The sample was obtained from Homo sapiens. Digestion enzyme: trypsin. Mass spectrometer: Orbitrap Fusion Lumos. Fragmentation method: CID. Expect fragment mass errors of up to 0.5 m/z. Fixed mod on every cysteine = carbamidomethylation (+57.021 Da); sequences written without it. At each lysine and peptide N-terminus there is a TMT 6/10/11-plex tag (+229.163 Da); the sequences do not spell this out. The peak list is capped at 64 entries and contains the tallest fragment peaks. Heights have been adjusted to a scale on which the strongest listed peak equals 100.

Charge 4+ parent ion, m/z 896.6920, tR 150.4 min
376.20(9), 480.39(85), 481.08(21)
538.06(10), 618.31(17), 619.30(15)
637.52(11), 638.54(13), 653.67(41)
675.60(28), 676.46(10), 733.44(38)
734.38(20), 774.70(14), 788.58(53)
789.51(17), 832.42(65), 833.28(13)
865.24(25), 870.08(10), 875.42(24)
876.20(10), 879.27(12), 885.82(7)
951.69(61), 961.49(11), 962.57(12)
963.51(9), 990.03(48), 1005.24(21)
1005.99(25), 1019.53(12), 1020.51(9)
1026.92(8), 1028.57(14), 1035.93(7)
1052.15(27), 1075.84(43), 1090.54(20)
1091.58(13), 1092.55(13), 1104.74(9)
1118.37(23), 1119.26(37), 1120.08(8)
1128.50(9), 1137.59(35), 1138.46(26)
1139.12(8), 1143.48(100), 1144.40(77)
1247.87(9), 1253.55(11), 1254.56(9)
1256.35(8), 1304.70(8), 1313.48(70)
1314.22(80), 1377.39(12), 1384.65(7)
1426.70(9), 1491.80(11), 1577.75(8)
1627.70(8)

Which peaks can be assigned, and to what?
y6^2+ (480.39), y7^2+ (538.06), y9^2+ (675.60), y11^2+ (788.58), y14^3+ (653.67), y18^2+ (1247.87), y19^3+ (875.42), b4 (618.31), b5 (733.44), b6 (832.42), b7 (961.49), b8 (1090.54), b9 (1253.55), b10 (1384.65), b15^2+ (1005.24), b17^2+ (1118.37), b20^2+ (1313.48), b25^3+ (1137.59), y15-17^2+ (1035.93), b22^2+ or y21^2+ (1426.70), b5 iso1 (734.38), b6 iso1 (833.28), b8 iso1 (1091.58), b9 iso1 (1254.56)

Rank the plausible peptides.
MAADDVEEYMIERPEPEFQDLNEKAR (prob. 0.99)

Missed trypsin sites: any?
1, after K24.

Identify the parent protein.
Programmed cell death protein 10 (PDCD10, Q9BUL8), residues 83 to 108.

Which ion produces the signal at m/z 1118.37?
The peak at m/z 1118.37 comes from b17^2+, that is, the first 17 residues (MAADDVEEYMIERPEPE), charge 2+.